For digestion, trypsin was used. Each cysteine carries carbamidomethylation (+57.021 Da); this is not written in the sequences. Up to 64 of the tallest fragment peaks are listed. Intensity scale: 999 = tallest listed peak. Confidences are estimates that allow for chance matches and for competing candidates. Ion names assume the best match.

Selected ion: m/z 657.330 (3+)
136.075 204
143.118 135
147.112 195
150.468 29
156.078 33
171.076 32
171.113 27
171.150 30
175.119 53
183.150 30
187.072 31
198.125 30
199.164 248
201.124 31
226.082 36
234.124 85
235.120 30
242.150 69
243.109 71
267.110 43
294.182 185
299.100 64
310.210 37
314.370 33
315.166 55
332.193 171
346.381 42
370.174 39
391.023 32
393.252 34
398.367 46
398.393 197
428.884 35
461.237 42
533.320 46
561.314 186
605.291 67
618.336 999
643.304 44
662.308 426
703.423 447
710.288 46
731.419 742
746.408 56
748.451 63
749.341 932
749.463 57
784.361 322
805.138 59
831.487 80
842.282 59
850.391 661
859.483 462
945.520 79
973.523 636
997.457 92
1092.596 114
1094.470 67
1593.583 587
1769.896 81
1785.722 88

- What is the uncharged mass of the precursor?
  Computed: 1968.968 Da. Method: (m/z − 1.00728) × 3.

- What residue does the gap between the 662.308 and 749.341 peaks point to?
  The residue matching the gap of 87.033 is serine (S), residue mass 87.032.

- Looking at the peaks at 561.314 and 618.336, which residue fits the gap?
  Taking the difference yields 57.022, in agreement with glycine (G), residue mass 57.021.

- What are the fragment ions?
  - y1+, 147.112
- y3+, 332.193
- y4+, 461.237
- y6+, 605.291
- y7+, 662.308
- y8+, 749.341
- y9+, 850.391
- y10+, 997.457
- b5+, 561.314
- b6+, 618.336
- b7+, 731.419
- b8+, 859.483
- b9+, 973.523
- y2-NH3+, 201.124
- y3-NH3+, 315.166
- y11-NH3+, 1094.470
- a5+, 533.320
- a7+, 703.423
- a8+, 831.487
- a9+, 945.520
- int. GL-CO, 143.118
- int. GL, 171.113
- int. GE, 187.072
- int. LQ, 242.150
- int. QN, 243.109

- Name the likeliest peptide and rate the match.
  RVTGFGLQNFTSGSGENAK (near certain)